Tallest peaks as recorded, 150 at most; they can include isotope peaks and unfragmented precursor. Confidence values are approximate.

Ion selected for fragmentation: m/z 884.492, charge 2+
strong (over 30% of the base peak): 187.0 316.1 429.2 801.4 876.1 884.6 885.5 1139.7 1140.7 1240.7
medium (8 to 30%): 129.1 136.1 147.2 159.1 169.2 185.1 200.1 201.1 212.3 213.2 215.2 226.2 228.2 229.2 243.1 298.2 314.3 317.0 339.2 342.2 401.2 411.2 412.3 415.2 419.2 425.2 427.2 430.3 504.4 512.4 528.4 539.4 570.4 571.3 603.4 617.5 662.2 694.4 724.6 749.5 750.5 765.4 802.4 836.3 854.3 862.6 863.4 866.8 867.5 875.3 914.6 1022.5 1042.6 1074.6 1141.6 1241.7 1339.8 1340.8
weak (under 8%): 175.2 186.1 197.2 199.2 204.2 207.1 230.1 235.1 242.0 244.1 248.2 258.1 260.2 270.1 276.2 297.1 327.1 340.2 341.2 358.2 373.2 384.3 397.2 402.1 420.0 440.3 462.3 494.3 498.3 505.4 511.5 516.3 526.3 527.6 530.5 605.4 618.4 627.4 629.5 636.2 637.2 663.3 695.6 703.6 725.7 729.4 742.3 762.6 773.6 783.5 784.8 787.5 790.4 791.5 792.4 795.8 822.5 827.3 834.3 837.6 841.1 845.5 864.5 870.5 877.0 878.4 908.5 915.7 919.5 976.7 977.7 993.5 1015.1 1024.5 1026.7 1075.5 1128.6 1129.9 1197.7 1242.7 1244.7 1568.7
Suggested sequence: SVEIVTPQLPTVEVEK
Probability correct: 0.99
Other possibilities: none
Modified residues: none; Theoretical neutral mass: 1766.9666 Da; From protein: Periaxin (Prx, O55103); Residues: 848-863; Taxon: Mus musculus; Neutral mass: 1766.969 Da; Peptide ends: one end was not made by the enzyme; Order taken from the database: S1-V2, P10-T11, E13-V14
What each peak is: 129.1 y1-H2O, 147.2 y1, 159.1 a2, 169.2 b2-H2O, 187.0 b2, 258.1 y2-H2O, 276.2 y2, 298.2 b3-H2O, 316.1 b3, 358.2 y3-NH3, 401.2 a4, 411.2 b4-H2O, 429.2 b4, 430.3 b4 isotope, 504.4 y4, 528.4 b5, 570.4 y10^2, 603.4 y5, 629.5 b6, 783.5 y7-H2O, 801.4 y7, 802.4 y7 isotope, 854.3 b8, 914.6 y8, 915.7 y8 isotope, 1024.5 y9-H2O, 1042.6 y9, 1139.7 y10, 1140.7 y10 isotope, 1240.7 y11, 1241.7 y11 isotope, 1339.8 y12, 1340.8 y12 isotope

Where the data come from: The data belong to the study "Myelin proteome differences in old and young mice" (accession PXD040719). This one is from Mus musculus. Sample conditions: strain: C57BL/6J; material: sciatic nerve myelin fraction (pooled nerves); extract: myelin isolated by sucrose gradient ultracentrifugation. enzyme=trypsin. Instrument used: Orbitrap Fusion Lumos. Fragmentation used: HCD. Low-resolution MS/MS; allow 0.5 m/z on fragment masses.